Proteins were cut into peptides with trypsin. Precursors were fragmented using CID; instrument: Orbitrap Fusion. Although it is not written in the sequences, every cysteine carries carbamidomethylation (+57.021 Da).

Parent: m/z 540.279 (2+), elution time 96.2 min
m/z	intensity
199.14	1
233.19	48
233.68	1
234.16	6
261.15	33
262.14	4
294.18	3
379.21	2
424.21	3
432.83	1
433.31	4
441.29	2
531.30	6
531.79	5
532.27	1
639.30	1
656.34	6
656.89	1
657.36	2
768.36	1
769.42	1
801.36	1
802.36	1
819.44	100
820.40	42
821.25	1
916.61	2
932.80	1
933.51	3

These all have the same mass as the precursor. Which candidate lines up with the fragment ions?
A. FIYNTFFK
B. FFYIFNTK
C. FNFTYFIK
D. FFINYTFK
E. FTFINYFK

FIYNTFFK, labeled A. Totals of matched b and y ions: 5 for A, 0 for B, 0 for C, 1 for D and 1 for E.

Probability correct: 0.99
Fragment matches:
ion	m/z
b2	261.15
y2	294.18
b3	424.21
b5	639.30
y5	656.34
b6-H2O	768.36
y6-H2O	801.36
y6-NH3	802.36